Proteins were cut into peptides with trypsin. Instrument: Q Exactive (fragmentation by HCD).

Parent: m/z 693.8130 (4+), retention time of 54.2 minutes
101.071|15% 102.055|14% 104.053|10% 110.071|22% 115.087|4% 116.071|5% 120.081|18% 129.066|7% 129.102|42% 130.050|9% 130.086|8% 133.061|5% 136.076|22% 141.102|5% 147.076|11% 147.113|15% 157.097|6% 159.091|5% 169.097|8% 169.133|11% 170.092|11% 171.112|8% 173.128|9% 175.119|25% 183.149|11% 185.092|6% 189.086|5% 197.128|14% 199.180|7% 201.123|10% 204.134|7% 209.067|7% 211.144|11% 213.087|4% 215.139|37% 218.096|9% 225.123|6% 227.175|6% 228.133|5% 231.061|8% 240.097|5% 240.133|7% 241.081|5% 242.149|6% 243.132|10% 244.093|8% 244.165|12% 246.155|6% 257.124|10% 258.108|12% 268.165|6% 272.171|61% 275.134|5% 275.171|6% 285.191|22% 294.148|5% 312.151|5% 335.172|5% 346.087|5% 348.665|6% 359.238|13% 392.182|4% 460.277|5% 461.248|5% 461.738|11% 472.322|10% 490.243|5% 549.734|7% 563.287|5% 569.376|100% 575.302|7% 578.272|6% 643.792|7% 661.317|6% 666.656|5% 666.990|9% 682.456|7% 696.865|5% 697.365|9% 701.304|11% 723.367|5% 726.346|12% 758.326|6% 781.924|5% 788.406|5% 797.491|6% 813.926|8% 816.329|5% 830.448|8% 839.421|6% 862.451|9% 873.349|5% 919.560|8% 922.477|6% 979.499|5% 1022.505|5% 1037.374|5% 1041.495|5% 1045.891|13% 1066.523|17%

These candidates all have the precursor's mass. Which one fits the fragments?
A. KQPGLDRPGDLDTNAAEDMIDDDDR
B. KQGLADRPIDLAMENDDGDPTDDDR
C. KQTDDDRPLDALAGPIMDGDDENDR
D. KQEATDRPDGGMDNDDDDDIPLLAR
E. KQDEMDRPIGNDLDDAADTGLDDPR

D, peptide KQEATDRPDGGMDNDDDDDIPLLAR. Match counts for b and y ions: 2 for A, 1 for B, 1 for C, 15 for D and 2 for E.

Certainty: 99%
Annotation:
immonium Q 101.07
immonium E 102.06
immonium M 104.05
b2-H2O(2+) 120.08
y1 175.12
b3-NH3(2+) 185.09
b2-NH3 240.13
y2 246.16
y5(2+) 285.19
internal DDD 346.09
y3 359.24
y4 472.32
y5 569.38
b11(2+) 578.27
b12(2+) 643.79
y6 682.46
b13(2+) 701.30
b14(2+) 758.33
y7 797.49
b16(2+) 873.35
b19-NH3(2+) 1037.37
b9 1041.50
b19(2+) 1045.89